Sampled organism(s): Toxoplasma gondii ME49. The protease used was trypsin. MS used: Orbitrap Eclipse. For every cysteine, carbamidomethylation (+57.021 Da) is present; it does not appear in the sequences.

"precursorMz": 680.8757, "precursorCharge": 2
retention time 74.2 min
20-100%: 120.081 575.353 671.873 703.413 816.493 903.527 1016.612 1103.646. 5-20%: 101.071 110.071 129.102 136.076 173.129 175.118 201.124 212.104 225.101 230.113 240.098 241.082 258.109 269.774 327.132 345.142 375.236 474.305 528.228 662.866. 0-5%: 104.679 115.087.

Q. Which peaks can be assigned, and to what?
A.
ion	m/z
y1	175.118
y3	375.236
y4	474.305
y5	575.353
y6	703.413
y7	816.493
y8	903.527
y9	1016.612
y10	1103.646
b2	258.109
b3	345.142
b2-H2O	240.098
b2-NH3	241.082
b3-H2O	327.132
b5-NH3	528.228
a1	101.071
a2	230.113
precursor-H2O(2+)	671.873
internal SI-CO	173.129
internal SI	201.124

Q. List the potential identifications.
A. QESISLQTVLSR
How sure: 99%

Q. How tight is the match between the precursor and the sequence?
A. Calculated m/z 680.8752 implies an error of +0.8 ppm.

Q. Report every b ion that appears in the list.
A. b2 and b3.

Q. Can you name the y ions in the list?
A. y1, y3, y4, y5, y6, y7, y8, y9 and y10.

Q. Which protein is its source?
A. Glycogen debranching enzyme (TGME49_226910, S8EXR5), residues 164 to 175.